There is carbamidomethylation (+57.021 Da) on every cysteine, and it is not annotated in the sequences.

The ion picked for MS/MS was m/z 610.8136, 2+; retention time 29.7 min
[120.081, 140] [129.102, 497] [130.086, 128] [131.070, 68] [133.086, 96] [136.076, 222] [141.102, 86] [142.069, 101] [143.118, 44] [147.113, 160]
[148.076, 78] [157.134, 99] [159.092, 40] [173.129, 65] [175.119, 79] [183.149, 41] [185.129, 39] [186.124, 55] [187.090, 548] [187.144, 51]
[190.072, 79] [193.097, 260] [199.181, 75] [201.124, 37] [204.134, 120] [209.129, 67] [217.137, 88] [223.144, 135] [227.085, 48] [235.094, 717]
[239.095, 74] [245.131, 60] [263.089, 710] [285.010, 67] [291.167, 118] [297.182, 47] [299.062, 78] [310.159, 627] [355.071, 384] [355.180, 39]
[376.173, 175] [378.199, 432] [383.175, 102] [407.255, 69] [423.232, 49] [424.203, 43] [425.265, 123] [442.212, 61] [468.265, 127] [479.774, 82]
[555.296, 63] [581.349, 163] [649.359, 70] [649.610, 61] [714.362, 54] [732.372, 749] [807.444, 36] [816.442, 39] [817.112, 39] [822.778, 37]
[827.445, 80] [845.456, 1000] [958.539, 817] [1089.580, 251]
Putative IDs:
#1 MMILK[+226.0776]SSGK 90%
Modified residues: biotinylation on K5
Elemental formula: C52H93N13O14S3
Mass error: -0.0 ppm
Bond coverage: 8 of 8
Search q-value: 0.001
Neutral mass: 1219.613 Da
Peaks accounted for: 129.102: y1-H2O+, 130.086: y1-NH3+, 147.113: y1+, 186.124: y2-H2O+, 204.134: y2+, 217.137: int MI-CO, 235.094: a2+, 245.131: int MI, 263.089: b2+, 291.167: y3+, 376.173: b3+, 378.199: y4+, 423.232: y6++, 424.203: int K[+226.0776]S-H2O, 442.212: int K[+226.0776]S, 468.265: int LK[+226.0776], 479.774: y7++, 555.296: int LK[+226.0776]S, 581.349: int ILK[+226.0776], 714.362: y5-H2O+, 732.372: y5+, 827.445: y6-H2O+, 845.456: y6+, 958.539: y7+, 1089.580: y8+

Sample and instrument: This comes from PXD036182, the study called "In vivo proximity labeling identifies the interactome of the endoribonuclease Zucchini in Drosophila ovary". Sample source (organism): Drosophila melanogaster. The sample: material: ovary; genotype: transgenic Zucchini-TurboID; treatment: bait: Zucchini-TurboID; extract: streptavidin-enriched biotinylated peptides. Cleavage enzyme: trypsin. Note that the data were acquired on Orbitrap Eclipse with HCD fragmentation.